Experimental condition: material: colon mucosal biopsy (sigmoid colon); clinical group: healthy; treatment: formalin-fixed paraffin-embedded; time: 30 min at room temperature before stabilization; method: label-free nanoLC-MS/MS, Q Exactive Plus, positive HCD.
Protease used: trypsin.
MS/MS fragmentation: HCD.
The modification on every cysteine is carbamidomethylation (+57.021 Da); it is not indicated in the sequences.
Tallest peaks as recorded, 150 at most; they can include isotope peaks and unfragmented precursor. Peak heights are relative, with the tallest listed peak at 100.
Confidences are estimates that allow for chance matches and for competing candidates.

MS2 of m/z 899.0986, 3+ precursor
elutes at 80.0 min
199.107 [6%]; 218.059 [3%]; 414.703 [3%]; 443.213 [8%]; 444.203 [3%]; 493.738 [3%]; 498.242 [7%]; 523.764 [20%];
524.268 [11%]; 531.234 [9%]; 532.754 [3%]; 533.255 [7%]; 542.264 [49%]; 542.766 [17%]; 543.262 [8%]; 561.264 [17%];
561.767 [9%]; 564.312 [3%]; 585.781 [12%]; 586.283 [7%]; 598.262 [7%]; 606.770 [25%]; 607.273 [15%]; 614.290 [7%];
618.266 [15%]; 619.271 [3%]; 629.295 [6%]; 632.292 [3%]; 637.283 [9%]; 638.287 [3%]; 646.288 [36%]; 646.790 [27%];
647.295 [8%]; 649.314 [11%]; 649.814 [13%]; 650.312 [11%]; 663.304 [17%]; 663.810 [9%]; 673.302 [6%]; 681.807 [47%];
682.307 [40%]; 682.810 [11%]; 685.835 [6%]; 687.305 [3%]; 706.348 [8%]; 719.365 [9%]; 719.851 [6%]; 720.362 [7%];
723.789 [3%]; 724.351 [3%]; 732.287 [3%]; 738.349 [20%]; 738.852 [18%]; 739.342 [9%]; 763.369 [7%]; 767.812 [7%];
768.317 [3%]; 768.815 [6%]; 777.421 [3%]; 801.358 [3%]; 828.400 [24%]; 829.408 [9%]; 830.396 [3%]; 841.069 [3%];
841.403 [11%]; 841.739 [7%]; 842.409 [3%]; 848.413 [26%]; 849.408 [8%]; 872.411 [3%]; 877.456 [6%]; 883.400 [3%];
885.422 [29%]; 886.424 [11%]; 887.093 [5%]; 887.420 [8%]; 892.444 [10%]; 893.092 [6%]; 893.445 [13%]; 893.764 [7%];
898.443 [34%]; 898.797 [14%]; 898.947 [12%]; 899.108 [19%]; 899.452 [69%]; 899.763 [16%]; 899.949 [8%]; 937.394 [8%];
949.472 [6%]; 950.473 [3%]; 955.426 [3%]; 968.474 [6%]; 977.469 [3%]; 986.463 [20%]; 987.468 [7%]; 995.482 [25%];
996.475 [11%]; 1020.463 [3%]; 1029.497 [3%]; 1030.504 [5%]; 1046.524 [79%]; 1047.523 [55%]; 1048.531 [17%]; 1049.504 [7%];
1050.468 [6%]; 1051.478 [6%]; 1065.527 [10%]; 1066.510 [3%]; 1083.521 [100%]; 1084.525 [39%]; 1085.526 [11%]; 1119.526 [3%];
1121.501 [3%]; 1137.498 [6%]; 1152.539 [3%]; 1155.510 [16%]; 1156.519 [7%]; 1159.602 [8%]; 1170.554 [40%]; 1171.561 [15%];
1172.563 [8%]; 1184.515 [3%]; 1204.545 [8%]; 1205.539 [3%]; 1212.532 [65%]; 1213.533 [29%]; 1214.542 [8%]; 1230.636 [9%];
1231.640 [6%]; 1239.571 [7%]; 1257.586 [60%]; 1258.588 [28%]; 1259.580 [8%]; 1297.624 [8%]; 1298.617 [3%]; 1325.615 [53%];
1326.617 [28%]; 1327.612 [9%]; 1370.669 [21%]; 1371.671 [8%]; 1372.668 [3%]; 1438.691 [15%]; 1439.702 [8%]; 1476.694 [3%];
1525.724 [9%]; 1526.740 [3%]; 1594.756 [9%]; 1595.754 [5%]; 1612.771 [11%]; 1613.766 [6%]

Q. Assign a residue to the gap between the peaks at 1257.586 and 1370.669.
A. Gap 113.083: leucine or isoleucine (L/I), residue mass 113.084.

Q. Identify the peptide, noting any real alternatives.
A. [+42.0106]-KYQKEEFCGLLSSPTGPLSSCHK - 99%

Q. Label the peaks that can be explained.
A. 1083.521 = y10, 1212.532 = b9, 1257.586 = y12, 1325.615 = b10, 542.264 = y10++, 1170.554 = y11, 1084.525 = y10 M+1, 1213.533 = b9 M+1, 885.422 = y8, 1258.588 = y12 M+1, 1326.617 = b10 M+1, 848.413 = b6, 606.770 = b9++, 995.482 = b7, 828.400 = y7, 1370.669 = y13, 986.463 = y9, 542.766 = y10++ M+1, 1155.510 = b8, 607.273 = b9++ M+1, 1171.561 = y11 M+1, 1438.691 = b11, 618.266 = y5, 585.781 = y11++, 1085.526 = y10 M+2, 886.424 = y8 M+1, 1612.771 = b13, 531.234 = y4, 829.408 = y7 M+1, 1525.724 = b12, 1594.756 = b13-H2O, 719.365 = b5, 1327.612 = b10 M+2, 1259.580 = y12 M+2, 1439.702 = b11 M+1, 887.420 = y8 M+2, 1297.624 = a10, 543.262 = y10++ M+2, 1214.542 = b9 M+2, 1371.671 = y13 M+1, 1172.563 = y11 M+2, 443.213 = y8++, 598.262 = b9-NH3++, 720.362 = b5 M+1, 1156.519 = b8 M+1, 763.369 = b12++, 1239.571 = y12-H2O, 498.242 = b7++, 987.468 = y9 M+1, 586.283 = y11++ M+1, 533.255 = y10-H2O++, 1613.766 = b13 M+1, 685.835 = y13++, 1137.498 = b8-H2O, 893.092 = precursor-H2O+++, 719.851 = b11++, 629.295 = y12++, 199.107 = int PT, 1030.504 = b18-H2O++, 1595.754 = b13-H2O M+1, 414.703 = y7++, 1526.740 = b12 M+1, 830.396 = b6-H2O, 619.271 = y5 M+1, 1152.539 = y11-H2O, 1372.668 = y13 M+2, 977.469 = b7-H2O, 493.738 = y9++, 444.203 = y3, 218.059 = int CG, 1298.617 = a10 M+1

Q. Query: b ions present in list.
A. b5, b6, b7, b8, b9, b10, b11, b12 and b13.